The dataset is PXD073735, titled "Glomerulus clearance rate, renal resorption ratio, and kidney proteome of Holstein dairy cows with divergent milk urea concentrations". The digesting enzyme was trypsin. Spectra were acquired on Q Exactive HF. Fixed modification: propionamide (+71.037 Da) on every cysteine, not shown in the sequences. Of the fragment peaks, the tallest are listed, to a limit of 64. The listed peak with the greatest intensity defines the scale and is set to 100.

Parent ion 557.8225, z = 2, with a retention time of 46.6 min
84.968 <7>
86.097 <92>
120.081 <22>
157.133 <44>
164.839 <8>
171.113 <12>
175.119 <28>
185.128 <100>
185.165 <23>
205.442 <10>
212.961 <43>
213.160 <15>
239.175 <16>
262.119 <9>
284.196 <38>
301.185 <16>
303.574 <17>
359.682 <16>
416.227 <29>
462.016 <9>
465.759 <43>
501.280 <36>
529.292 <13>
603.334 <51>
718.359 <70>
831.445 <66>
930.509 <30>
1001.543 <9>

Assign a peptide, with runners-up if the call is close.
LAVLDWNKR
Certainty: 99%
Close rivals: n/a

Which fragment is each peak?
imm L/I 86.097
a2 157.133
int AV 171.113
y1 175.119
b2 185.128
int VL-CO 185.165
int VL 213.160
b3 284.196
y5^2 359.682
y6^2 416.227
y7^2 465.759
y8^2 501.280
y4 603.334
y5 718.359
y6 831.445
y7 930.509
y8 1001.543

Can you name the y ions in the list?
y1, y4, y5, y6, y7 and y8.

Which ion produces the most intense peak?
Peak m/z 185.128 -> b2: the first 2 residues (LA), charge 1+.